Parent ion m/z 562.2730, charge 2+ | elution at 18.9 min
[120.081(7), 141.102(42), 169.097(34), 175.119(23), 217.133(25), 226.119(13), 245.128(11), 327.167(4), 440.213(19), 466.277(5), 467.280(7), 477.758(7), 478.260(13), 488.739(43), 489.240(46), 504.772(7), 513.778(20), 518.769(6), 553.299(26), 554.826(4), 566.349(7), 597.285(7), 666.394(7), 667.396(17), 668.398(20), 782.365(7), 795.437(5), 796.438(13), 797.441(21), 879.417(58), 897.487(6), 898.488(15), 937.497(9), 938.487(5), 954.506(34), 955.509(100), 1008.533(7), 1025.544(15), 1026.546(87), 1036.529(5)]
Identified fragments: y1 +R at 175.119; y5 at 597.285; y7 +GQ at 782.365; y8 +P at 879.417; y8++ at 440.213; y9++ +P at 488.739; b2 +FP at 245.128; a2 at 217.133; F immonium at 120.081; y9++ 13C at 489.240
Leading candidate: FPPGQHGNNR (confidence 99%)
Molecular formula: C48H70N18O14 | Calculated monoisotopic mass: 1122.5319 Da | Precursor mass error: -0.4 ppm | Explained intensity: 31% | From protein: Small ribosomal subunit protein uS4 (rpsD, A0A0H5BM77) | Precursor neutral mass: 1122.531 Da | Termini: one end was not made by the enzyme

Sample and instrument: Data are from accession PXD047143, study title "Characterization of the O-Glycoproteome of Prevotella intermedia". The sample originates from Prevotella intermedia ATCC 25611 = DSM 20706. Experimental condition: strain: ATCC 25611. Digestion: trypsin. The instrument was Orbitrap Fusion Lumos.